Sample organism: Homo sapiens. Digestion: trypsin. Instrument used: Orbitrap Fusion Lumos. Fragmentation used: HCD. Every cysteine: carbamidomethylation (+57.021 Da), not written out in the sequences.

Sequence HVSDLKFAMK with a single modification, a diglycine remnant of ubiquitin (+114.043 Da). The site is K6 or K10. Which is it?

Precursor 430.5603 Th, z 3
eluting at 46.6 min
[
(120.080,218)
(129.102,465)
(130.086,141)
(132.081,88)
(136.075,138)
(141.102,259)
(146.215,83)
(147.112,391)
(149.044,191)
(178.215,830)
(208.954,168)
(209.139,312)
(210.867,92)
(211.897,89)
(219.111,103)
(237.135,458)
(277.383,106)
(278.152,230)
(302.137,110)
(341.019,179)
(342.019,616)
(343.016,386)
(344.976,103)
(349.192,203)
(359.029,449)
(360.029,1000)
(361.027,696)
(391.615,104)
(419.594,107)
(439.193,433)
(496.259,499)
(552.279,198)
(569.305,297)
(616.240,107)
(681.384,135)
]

With the modification at K6, the peptide reads HVSDLK[+114.0429]FAMK. Compatible with y1 at 147.112, y2 at 278.152 and y4 at 496.259: K6. Not compatible: K10.

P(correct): 0.99
Labelled peaks: {"147.112": "y1 +K", "278.152": "y2 +M", "349.192": "y3 +A", "496.259": "y4 +F", "237.135": "b2 +HV", "439.193": "b4 +SD", "552.279": "b5 +L", "129.102": "y1-H2O", "130.086": "y1-NH3", "209.139": "a2", "302.137": "int VSD", "120.080": "imm(F)"}